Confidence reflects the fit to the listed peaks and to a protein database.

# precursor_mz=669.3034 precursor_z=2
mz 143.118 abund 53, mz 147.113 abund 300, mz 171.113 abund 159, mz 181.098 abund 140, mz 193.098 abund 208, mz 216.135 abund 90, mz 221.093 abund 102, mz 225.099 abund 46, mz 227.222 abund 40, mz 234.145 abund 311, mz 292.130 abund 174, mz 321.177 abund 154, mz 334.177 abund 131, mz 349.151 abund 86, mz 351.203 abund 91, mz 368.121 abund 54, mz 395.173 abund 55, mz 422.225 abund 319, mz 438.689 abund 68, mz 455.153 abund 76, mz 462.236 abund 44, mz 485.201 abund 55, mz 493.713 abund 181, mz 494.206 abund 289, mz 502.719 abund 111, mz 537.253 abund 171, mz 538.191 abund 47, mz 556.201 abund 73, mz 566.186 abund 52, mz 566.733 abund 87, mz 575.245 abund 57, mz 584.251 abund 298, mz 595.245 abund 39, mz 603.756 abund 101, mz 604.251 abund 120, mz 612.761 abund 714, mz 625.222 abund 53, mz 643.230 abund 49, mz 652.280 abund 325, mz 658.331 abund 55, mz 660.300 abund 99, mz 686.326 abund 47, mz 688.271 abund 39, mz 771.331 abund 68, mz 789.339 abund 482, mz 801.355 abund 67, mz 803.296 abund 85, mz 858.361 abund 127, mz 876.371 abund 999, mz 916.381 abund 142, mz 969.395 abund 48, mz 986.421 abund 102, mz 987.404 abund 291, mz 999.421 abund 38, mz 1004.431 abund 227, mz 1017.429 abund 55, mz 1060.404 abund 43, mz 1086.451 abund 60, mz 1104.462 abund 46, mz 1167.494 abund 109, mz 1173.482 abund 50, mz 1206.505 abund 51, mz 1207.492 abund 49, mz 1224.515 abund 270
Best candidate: IGYQSHDDTSSK
Confidence in the match: 99%
Modifications: none | Calculated monoisotopic mass: 1336.5895 Da | Precursor error: +2.0 ppm | Share of listed intensity explained: 90% | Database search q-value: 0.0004 | Protein match: Eukaryotic translation initiation factor 4E family member 1c isoform X1 (eif4e1c, A0AC58H109) | Organism: Danio rerio | Precursor neutral mass: 1336.592 Da | Cleavage: one end was not made by the enzyme
Peak assignments:
m/z 147.11: y1 +K
m/z 234.15: y2 +S
m/z 321.18: y3 +S
m/z 422.23: y4 +T
m/z 537.25: y5 +D
m/z 652.28: y6 +D
m/z 789.34: y7 +H
m/z 395.17: y7++
m/z 876.37: y8 +S
m/z 438.69: y8++
m/z 1004.43: y9 +Q
m/z 502.72: y9++
m/z 1167.49: y10 +Y
m/z 584.25: y10++
m/z 1224.52: y11 +G
m/z 612.76: y11++
m/z 171.11: b2 +IG
m/z 334.18: b3 +Y
m/z 462.24: b4 +Q
m/z 686.33: b6 +SH
m/z 801.36: b7 +D
m/z 916.38: b8 +D
m/z 1017.43: b9 +T
m/z 1104.46: b10 +S
m/z 216.14: y2-H2O
m/z 771.33: y7-H2O
m/z 858.36: y8-H2O
m/z 986.42: y9-H2O
m/z 987.40: y9-NH3
m/z 493.71: y9-H2O++
m/z 494.21: y9-NH3++
m/z 575.25: y10-H2O++
m/z 1206.51: y11-H2O
m/z 1207.49: y11-NH3
m/z 603.76: y11-H2O++
m/z 604.25: y11-NH3++
m/z 999.42: b9-H2O
m/z 1086.45: b10-H2O
m/z 1173.48: b11-H2O
m/z 143.12: a2
m/z 658.33: a6
m/z 660.30: precursor-H2O++
m/z 193.10: internal-GY-CO
m/z 221.09: internal-GY
m/z 225.10: internal-SH
m/z 292.13: internal-YQ
m/z 349.15: internal-GYQ
m/z 368.12: internal-HDD
m/z 455.15: internal-SHDD

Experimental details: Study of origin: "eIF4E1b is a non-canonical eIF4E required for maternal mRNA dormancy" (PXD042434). The sample material stems from Danio rerio. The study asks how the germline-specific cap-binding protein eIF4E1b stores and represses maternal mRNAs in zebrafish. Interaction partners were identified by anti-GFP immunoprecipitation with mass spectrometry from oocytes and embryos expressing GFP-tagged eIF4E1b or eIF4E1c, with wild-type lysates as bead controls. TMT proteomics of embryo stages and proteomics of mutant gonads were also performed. The proteins were cleaved with trypsin. Fragmentation technique: HCD.